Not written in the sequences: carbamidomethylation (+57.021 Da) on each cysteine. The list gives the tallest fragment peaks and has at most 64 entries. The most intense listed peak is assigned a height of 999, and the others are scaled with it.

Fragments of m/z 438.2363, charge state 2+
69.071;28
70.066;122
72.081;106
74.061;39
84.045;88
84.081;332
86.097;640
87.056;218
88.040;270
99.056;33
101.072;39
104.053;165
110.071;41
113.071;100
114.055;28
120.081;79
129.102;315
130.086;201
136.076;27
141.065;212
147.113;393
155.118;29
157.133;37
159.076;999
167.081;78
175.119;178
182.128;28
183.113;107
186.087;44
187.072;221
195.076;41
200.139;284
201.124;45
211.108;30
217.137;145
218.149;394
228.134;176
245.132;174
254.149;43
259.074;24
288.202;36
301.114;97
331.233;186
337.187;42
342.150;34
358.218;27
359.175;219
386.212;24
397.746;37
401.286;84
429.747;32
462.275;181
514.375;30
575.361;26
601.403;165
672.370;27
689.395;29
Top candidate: DANLMIAK (99%)
Modified residues: none; Explained intensity: 74%; Backbone bonds with an ion: 6 of 7; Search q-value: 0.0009; Residues whose order the peaks leave open: D1-A2
Ion assignments:
K-NH3 immonium 84.081
L/I immonium 86.097
N immonium 87.056
a1 88.040
M immonium 104.053
y1-H2O 129.102
y1-NH3 130.086
y1 147.113
a2 159.076
int. AN 186.087
b2 187.072
y2-H2O 200.139
y2-NH3 201.124
int. LM-CO 217.137
y2 218.149
int. NL 228.134
int. LM 245.132
b3 301.114
y3 331.233
int. LMI 358.218
int. NLM 359.175
y4 462.275
y5 575.361
y6-NH3 672.370
y6 689.395

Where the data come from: The sample was prepared from Hyphomicrobium sp. MC8b. Sample conditions: strain: MC8b; material: cells; medium: mineral minimal medium; time: exponential phase; genome: PRJEB40967. Digestion enzyme: trypsin. MS/MS acquired on Q Exactive HF.